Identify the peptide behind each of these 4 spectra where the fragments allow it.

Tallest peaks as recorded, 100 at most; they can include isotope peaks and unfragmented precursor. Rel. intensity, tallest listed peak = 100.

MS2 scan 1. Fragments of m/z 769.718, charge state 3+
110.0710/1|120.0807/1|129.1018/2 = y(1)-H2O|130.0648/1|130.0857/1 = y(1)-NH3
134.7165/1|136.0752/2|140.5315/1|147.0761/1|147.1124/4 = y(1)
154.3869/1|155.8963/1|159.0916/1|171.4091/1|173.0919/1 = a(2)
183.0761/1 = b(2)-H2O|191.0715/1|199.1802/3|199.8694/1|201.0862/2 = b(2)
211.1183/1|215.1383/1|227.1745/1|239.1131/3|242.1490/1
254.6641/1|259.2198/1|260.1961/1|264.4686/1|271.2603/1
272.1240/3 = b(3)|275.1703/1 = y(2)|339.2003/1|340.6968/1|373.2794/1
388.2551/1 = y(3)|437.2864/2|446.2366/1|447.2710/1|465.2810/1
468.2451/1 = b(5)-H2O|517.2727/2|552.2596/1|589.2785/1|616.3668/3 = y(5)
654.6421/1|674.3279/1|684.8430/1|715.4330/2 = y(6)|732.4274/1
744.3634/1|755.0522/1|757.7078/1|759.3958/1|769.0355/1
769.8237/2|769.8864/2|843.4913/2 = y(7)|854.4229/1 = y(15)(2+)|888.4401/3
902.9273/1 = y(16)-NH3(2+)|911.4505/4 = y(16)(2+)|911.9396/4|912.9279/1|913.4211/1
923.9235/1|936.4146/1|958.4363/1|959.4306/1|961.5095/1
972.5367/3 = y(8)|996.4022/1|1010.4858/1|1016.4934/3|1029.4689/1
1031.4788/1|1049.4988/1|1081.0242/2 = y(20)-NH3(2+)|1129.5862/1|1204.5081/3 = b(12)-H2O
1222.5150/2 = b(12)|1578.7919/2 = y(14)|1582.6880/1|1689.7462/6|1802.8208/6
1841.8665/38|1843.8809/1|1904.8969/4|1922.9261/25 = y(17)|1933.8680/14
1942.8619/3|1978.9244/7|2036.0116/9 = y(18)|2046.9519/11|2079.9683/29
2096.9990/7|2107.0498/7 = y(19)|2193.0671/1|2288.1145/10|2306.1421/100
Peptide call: EAALTNEEVGADLEQVEVLQK plus a sodium ion in place of a proton (+21.982 Da), site not determined (90%)

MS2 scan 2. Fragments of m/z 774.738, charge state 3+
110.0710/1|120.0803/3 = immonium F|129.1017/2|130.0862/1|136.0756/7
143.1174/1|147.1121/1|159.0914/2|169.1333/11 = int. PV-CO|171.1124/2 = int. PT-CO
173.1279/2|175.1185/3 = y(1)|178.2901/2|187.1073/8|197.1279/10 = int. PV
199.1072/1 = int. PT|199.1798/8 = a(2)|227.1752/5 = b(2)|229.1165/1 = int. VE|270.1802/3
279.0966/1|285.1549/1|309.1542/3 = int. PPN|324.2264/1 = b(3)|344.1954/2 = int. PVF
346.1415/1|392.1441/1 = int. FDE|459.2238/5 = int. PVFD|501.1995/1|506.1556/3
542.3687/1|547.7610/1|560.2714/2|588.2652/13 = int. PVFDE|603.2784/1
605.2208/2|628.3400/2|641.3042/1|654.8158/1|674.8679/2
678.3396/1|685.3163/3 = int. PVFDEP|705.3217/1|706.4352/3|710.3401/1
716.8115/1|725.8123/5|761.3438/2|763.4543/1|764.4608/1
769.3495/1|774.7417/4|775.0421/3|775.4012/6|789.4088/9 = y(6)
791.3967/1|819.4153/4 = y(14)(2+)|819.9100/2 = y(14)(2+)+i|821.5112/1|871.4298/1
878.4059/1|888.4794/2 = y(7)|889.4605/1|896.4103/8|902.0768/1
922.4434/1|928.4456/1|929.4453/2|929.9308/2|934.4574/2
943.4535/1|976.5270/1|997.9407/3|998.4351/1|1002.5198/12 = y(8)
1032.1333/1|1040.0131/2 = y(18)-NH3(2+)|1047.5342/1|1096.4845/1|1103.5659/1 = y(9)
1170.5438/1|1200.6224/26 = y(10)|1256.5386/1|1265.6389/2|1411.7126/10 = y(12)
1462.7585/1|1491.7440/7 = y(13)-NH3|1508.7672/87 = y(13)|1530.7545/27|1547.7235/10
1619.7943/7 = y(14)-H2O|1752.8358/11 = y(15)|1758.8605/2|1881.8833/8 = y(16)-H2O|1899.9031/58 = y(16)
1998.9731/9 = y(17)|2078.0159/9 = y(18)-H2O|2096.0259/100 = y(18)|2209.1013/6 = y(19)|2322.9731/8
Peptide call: ILPVFDEPPNPTNVEES(fo)LKR (85%)
Chemical formula: C104H164N26O34

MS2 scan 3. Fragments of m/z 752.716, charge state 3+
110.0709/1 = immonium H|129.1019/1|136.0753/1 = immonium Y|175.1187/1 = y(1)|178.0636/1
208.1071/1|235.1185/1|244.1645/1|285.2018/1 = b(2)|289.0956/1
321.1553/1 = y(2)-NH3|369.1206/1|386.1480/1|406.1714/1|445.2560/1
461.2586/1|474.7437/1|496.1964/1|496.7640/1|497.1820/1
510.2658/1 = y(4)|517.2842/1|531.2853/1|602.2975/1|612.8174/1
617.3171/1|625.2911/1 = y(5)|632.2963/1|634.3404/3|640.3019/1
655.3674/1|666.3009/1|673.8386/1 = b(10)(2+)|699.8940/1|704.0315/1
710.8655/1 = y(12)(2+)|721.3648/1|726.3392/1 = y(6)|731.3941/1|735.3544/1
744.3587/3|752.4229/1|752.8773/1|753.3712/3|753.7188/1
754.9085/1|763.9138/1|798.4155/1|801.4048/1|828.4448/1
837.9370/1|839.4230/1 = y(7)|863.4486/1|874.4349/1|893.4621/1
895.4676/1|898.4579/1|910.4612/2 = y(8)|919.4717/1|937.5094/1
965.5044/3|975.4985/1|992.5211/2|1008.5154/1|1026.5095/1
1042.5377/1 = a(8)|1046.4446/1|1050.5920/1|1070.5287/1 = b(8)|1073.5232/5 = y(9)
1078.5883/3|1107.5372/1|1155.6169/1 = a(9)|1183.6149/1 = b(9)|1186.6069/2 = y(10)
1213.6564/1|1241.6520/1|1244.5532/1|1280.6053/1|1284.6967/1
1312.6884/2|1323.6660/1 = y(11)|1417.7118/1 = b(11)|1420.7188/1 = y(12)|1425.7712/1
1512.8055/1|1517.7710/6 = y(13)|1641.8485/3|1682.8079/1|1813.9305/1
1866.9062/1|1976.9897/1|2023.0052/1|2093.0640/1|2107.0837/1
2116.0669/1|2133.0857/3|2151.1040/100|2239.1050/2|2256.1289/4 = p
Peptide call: KRH(cam)EMPPHIYAITDTAYR (10%); (cam)-KRHEMPPHIYAITDTAYR (10%); K(cam)RHEMPPHIYAITDTAYR (5%); KRHEM(cam)PPHIYAITDTAYR (5%)
The peaks do not settle the modification site.

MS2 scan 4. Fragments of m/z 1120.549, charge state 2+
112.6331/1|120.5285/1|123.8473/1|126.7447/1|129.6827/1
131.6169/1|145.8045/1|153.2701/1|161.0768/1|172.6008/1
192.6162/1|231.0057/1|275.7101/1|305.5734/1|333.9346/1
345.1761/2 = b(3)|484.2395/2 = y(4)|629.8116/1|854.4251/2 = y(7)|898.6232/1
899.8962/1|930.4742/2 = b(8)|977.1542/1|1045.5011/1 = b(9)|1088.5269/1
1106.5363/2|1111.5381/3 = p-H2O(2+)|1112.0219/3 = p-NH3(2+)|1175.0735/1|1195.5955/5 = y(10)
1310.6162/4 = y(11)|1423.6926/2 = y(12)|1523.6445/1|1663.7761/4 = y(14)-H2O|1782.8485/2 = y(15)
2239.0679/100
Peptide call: SKELTT(fo)EIDNNIEQISSYK (30%); SKELT(fo)TEIDNNIEQISSYK (10%)
The peaks do not settle the modification site.

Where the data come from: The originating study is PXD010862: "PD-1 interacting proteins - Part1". Source organism: Mus musculus. Protease for the digest: trypsin. The mass spectrometer used for acquisition was Orbitrap Fusion Lumos. These are deconvoluted peaks, so an ion of higher charge, the precursor included, can appear at its 1+ m/z.